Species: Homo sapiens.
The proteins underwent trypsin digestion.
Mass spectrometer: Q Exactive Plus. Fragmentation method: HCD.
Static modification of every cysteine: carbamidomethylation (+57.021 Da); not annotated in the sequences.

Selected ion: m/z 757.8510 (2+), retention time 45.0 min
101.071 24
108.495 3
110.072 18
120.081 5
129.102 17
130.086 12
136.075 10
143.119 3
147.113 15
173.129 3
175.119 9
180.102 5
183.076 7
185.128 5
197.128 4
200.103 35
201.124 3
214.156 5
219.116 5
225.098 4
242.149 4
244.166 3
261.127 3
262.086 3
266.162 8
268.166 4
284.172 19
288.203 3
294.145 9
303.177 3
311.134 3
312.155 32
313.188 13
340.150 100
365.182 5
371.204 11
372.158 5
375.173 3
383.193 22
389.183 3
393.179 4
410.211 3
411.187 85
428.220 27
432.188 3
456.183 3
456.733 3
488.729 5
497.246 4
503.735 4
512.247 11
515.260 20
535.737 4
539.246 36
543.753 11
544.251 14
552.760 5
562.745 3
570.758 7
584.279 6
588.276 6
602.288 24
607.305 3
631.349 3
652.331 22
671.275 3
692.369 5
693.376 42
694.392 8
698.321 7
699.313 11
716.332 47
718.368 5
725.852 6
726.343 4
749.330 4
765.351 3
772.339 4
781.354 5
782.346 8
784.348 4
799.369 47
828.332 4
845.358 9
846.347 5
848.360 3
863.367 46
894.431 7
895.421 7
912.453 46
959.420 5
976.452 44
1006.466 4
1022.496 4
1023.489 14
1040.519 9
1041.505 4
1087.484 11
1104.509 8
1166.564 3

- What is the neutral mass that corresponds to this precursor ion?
  Subtract 1.00728 from the m/z and multiply the result by 2: 1513.687 Da.

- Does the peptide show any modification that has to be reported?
  Modified: yes (cyclisation to pyroglutamate on the N-terminus and oxidation on M7).

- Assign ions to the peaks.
  147.11 -> y1, 284.17 -> y2, 371.20 -> y3, 515.26 -> y5, 602.29 -> y6, 716.33 -> y7, 863.37 -> y8, 432.19 -> y8^2+, 976.45 -> y9, 488.73 -> y9^2+, 1104.51 -> y10, 552.76 -> y10^2+, 588.28 -> y11^2+, 340.15 -> b3, 411.19 -> b4, 539.25 -> b5, 652.33 -> b6, 799.37 -> b7, 129.10 -> y1-H2O, 130.09 -> y1-NH3, 266.16 -> y2-H2O, 410.21 -> y4-H2O, 497.25 -> y5-H2O, 584.28 -> y6-H2O, 698.32 -> y7-H2O, 845.36 -> y8-H2O, 846.35 -> y8-NH3, 912.45 -> y9-CH4SO, 959.42 -> y9-NH3, 456.73 -> y9-CH4SO^2+, 1040.52 -> y10-CH4SO, 543.75 -> y10-H2O^2+, 544.25 -> y10-NH3^2+, 393.18 -> b4-H2O, 781.35 -> b7-H2O, 782.35 -> b7-NH3, 312.16 -> a3, 383.19 -> a4, 725.85 -> parent-CH4SO^2+, 749.33 -> parent-NH3^2+, 185.13 -> int(LA), 200.10 -> int(AQ), 214.16 -> int(QL-CO), 225.10 -> int(SH), 242.15 -> int(QL), 261.13 -> int(LM[Oxidation]), 262.09 -> int(M[Oxidation]N), 313.19 -> int(LAQ), 389.18 -> int(QLM[Oxidation]), 101.07 -> immonium Q, 110.07 -> immonium H

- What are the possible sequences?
  [Gln->pyro-Glu]-QDLAQLM[Oxidation]NSSGSHK
Probability: 99%
Alternatives: none found